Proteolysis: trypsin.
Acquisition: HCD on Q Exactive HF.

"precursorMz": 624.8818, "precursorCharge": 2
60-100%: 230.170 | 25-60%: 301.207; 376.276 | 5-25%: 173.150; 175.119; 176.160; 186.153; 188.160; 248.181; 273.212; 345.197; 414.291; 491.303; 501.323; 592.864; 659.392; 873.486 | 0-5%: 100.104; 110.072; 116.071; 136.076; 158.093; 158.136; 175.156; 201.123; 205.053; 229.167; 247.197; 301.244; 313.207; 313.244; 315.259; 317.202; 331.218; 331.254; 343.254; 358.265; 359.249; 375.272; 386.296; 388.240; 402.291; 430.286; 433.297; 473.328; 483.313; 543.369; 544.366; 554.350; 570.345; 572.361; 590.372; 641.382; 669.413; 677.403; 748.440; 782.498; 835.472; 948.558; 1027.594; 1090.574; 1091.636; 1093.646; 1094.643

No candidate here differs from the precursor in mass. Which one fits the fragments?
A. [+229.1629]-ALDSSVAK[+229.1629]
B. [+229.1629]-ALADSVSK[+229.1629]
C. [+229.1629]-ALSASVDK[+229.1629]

C = [+229.1629]-ALSASVDK[+229.1629].

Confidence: 99%
Annotated peaks: y(1) (376.28), y(2) (491.30), y(3) (590.37), y(4) (677.40), y(5) (748.44), y(6) (835.47), y(7) (948.56), b(1) (301.21), b(2) (414.29), b(3) (501.32), b(4) (572.36), b(5) (659.39), b(7) (873.49), y(1)-H2O (358.27), y(1)-NH3 (359.25), b(3)-H2O (483.31), b(4)-H2O (554.35), b(5)-H2O (641.38), a(1) (273.21), a(2) (386.30), a(3) (473.33), a(4) (544.37), intact tag (230.17)